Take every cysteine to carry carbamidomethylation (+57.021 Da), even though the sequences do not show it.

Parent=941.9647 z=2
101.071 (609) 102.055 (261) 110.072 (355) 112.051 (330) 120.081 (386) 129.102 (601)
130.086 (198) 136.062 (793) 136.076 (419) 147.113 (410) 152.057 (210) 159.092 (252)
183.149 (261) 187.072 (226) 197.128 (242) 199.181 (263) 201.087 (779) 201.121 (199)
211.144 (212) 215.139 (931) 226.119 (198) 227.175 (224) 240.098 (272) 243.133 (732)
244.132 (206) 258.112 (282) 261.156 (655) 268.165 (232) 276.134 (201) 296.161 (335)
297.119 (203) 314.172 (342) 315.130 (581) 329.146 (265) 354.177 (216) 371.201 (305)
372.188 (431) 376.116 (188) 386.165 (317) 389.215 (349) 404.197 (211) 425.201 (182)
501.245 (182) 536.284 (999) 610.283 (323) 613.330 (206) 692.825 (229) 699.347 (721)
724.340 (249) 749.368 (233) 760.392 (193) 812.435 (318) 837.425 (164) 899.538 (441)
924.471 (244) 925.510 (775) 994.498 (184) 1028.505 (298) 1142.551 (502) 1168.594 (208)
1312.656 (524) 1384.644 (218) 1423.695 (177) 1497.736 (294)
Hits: {"ELAEQGLNSELYFQNK": "high"}
Mods: none | Chemical formula: C83H127N21O29 | Theoretical neutral mass: 1881.9109 Da | Share of listed intensity explained: 59% | Cleavages seen: 11 of 15 | Protein: Eukaryotic translation initiation factor 5B (FUN12, P39730) | Organism: Saccharomyces cerevisiae | Precursor neutral mass: 1881.915 Da | Specificity: one end was not made by the enzyme | Order taken from the database: E1-L2, E4-Q5, G6-L7, S9-E10
Fragment matches: Q immonium 101.07, a1 102.06, F immonium 120.08, y1-H2O 129.10, y1-NH3 130.09, Y immonium 136.08, y1 147.11, internal-AE 201.09, a2 215.14, b2 243.13, y2-NH3 244.13, y2 261.16, internal-FQ 276.13, b3-H2O 296.16, internal-EQG-H2O 297.12, b3 314.17, internal-EQG 315.13, internal-AEQ 329.15, y3-NH3 372.19, internal-AEQG 386.17, y3 389.22, b4-H2O 425.20, y4 536.28, b6-H2O 610.28, y5 699.35, y6 812.44, y8 1028.51, y9 1142.55, y11 1312.66, y12-NH3 1423.70

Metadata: The sample was taken from Saccharomyces cerevisiae. Sample details: material: affinity-purified protein complexes from cell lysate; medium: YPD rich medium; time: grown to OD600 1.0; extract: anti-FLAG or IgG bead affinity purification, on-bead trypsin digest. Digest: trypsin. The spectra come from Q Exactive HF, and fragmentation was by HCD.